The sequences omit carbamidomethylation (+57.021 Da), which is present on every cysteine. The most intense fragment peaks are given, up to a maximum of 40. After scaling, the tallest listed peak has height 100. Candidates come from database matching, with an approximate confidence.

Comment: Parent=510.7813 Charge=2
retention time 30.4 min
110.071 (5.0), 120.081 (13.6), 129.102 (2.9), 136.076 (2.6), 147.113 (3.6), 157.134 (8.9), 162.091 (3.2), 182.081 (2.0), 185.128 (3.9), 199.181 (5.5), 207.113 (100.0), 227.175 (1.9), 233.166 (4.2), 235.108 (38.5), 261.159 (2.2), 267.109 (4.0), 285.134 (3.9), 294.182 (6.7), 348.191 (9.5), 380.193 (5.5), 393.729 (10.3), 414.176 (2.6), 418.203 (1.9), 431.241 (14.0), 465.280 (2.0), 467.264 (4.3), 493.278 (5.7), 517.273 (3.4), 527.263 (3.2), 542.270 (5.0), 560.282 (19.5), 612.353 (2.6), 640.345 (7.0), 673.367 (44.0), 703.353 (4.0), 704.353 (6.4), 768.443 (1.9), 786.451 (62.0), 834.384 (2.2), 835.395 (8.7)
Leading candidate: SFLIEHFK 99%
Mods: none
Theoretical neutral mass: 1019.5440 Da
Bond coverage: 7 of 7
Residues the ladder does not order: none
Peak labels:
Imm-H: 110.071
Imm-F: 120.081
y1-H2O+: 129.102
y1+: 147.113
internal LI-CO: 199.181
a2+: 207.113
internal LI: 227.175
internal FL-CO: 233.166
b2+: 235.108
internal FL: 261.159
internal EH: 267.109
internal HF: 285.134
y2+: 294.182
b3+: 348.191
internal IEH: 380.193
y6++: 393.729
internal EHF: 414.176
y3+: 431.241
y7++: 467.264
internal LIEH: 493.278
internal IEHF: 527.263
y4-H2O+: 542.270
y4+: 560.282
y5+: 673.367
y6-H2O+: 768.443
y6+: 786.451

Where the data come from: The sample analysed here came from Scophthalmus maximus. Experimental condition: material: liver lipid droplets; time: 48 hours post-injection; treatment: PBS injection (control). The proteins underwent trypsin digestion. Instrument = Q Exactive HF; fragmentation = HCD.